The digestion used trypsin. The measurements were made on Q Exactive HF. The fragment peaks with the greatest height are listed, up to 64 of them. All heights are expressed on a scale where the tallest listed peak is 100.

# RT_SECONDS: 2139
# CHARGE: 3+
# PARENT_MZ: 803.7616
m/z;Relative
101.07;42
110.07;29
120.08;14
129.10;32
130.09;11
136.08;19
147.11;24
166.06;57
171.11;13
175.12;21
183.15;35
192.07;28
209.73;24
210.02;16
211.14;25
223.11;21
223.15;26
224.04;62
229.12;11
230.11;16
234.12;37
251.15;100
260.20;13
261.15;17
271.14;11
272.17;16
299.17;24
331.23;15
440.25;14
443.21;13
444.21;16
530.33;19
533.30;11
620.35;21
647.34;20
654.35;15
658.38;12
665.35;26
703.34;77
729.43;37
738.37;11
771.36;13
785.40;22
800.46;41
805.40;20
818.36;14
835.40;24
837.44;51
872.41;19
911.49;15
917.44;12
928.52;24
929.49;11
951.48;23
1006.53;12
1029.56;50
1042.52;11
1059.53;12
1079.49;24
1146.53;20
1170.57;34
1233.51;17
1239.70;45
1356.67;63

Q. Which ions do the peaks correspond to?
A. 101.07 imm Q, 129.10 y1-H2O, 130.09 y1-NH3, 147.11 y1, 171.11 b2, 260.20 y2, 271.14 int. QAA, 299.17 b3, 331.23 y3, 440.25 int. QPLT, 530.33 y5, 620.35 y12²⁺, 658.38 y6, 729.43 y7, 800.46 y8, 805.40 b16²⁺, 872.41 b9, 911.49 y9-NH3, 928.52 y9, 1029.56 y10, 1042.52 b11, 1170.57 b12, 1239.70 y12

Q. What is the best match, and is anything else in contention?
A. IGQTGDGDKGLQPLTQAAQAQALK, probability 0.99